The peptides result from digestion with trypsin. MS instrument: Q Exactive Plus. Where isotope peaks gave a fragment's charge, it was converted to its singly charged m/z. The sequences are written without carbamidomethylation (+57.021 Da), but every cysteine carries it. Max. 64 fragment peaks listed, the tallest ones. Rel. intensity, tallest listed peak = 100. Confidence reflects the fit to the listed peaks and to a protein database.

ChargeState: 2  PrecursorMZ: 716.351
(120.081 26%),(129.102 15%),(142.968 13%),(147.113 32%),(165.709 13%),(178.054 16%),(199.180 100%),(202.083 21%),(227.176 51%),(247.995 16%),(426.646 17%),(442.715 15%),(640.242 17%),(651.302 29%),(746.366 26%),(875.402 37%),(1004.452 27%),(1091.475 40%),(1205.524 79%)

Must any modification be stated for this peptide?
No, there is none to report.

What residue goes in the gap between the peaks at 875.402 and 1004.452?
Observed 129.050, residue mass 129.043, matched to glutamate (E).

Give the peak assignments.
147.113  y1
746.366  y7
875.402  y8
1004.452  y9
1091.475  y10
1205.524  y11
227.176  b2
129.102  y1-H2O
651.302  y12-NH3²⁺
199.180  a2
202.083  internal-NS

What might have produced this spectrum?
ILNSEEGQDDIAK (0.99)

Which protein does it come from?
N-acetylmuramoyl-L-alanine amidase (SAMN05444388_10255, A0A1M6XRN2), residues 230 to 242.